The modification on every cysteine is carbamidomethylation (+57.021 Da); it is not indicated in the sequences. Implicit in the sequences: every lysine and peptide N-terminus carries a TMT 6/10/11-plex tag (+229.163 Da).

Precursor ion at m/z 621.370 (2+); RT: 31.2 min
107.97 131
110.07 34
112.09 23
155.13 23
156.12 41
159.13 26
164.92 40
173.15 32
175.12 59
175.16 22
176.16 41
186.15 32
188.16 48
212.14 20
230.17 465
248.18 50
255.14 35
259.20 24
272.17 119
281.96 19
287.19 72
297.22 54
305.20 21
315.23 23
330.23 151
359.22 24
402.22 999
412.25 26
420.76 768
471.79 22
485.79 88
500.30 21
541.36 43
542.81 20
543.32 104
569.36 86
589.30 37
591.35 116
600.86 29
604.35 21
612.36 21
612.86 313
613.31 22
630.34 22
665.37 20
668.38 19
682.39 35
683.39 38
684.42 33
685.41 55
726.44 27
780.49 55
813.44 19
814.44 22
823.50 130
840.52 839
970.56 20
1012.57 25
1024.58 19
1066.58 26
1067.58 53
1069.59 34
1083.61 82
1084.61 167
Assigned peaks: y1 (175.12) | y2 (272.17) | y5 (840.52) | y5++ (420.76) | b1 (287.19) | b2 (402.22) | b4 (613.31) | b5 (970.56) | b5++ (485.79) | y2-NH3 (255.14) | y4-NH3 (726.44) | y5-NH3 (823.50) | y5-NH3++ (412.25) | a1 (259.20) | p-H2O++ (612.36) | p-NH3++ (612.86) | int(PNK) (569.36) | imm(R-NH3) (112.09) | whole tag (230.17)
Candidates:
1. GDPNKPR (95%)
Modified residues: only the fixed ones
Chemical formula: C48[13C]8H94N14[15N]2O15
Backbone bonds with an ion: 5 of 6
Source protein: High mobility group protein B2 (Hmgb2, P30681)
Position in protein: 4-10
Taxon: Mus musculus
Neutral mass: 1240.725 Da

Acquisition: The sample was taken from Mus musculus. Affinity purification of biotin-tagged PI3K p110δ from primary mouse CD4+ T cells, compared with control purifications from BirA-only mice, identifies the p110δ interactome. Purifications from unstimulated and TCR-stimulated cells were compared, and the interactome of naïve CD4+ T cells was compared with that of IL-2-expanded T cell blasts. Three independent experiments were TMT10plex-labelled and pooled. Sample details: material: CD4+ T cell blasts; extract: streptavidin affinity purification; mixed: p110δ-AviTag vs control pull-down, unstimulated vs TCR-stimulated. Peptides were produced with trypsin as the protease. Spectra from Q Exactive Plus, fragmentation method HCD.